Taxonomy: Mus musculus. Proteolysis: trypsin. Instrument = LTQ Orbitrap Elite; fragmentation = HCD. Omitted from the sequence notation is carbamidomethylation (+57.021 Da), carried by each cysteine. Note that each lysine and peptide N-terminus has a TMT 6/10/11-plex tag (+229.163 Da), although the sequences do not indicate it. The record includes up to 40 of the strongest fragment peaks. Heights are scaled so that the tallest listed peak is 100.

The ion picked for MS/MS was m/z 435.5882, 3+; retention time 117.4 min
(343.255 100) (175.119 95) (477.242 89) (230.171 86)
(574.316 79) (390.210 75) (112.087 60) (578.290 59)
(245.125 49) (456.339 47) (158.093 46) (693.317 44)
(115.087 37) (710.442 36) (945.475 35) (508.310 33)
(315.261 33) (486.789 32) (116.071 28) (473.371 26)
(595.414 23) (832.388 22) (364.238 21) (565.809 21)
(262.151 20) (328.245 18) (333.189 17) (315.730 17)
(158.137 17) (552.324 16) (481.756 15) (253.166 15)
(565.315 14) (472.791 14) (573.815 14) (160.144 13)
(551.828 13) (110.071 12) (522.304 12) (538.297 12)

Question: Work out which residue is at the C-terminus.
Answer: Arginine, R.

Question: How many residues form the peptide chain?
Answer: 10 residues.

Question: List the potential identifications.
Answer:
* ILRDTSGASR (prob. 0.99)

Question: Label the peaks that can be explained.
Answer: 175.119 (y1); 262.151 (y2); 333.189 (y3); 390.210 (y4); 477.242 (y5); 578.290 (y6); 693.317 (y7); 481.756 (y9++); 343.255 (b1); 456.339 (b2); 364.238 (b4++); 486.789 (b7++); 522.304 (b8++); 158.093 (y1-NH3); 245.125 (y2-NH3); 832.388 (y8-NH3); 945.475 (y9-NH3); 595.414 (b3-NH3); 710.442 (b4-NH3); 315.261 (a1); 112.087 (immonium R-NH3); 230.171 (cleaved tag)

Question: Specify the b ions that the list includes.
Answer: b1, b2, b4, b7 and b8.